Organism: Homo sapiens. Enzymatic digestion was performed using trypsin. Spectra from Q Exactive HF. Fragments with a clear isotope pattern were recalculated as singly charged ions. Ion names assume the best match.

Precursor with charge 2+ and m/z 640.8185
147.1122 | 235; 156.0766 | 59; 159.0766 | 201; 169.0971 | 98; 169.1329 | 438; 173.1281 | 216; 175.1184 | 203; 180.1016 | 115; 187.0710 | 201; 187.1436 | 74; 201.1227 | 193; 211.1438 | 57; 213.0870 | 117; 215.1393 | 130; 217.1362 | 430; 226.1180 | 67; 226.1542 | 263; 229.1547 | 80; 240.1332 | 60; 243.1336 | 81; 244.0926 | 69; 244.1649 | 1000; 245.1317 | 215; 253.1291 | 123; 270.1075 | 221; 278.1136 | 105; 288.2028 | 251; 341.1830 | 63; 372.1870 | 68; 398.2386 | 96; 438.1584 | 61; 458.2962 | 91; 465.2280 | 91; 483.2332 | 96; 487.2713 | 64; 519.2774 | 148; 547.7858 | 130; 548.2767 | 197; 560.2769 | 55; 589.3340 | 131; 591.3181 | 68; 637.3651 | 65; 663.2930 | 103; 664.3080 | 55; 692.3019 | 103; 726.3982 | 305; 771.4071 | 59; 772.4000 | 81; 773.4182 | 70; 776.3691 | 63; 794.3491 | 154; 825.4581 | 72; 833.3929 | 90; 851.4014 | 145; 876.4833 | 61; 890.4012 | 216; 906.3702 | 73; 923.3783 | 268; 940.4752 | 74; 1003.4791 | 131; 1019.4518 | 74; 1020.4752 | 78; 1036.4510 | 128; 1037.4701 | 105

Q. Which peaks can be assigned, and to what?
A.
147.1122	y1
159.0766	a2
187.0710	b2
226.1542	y2-H2O
244.0926	b3
244.1649	y2
270.1075	internal GPD
438.1584	b5-H2O
458.2962	y4
519.2774	y9^2
547.7858	y10^2
589.3340	y5
664.3080	a7
692.3019	b7
726.3982	y6
825.4581	y7
906.3702	b9-H2O
1019.4518	b10-H2O
1037.4701	b10

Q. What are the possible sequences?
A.
  GEGPDVHMTLPK (secure)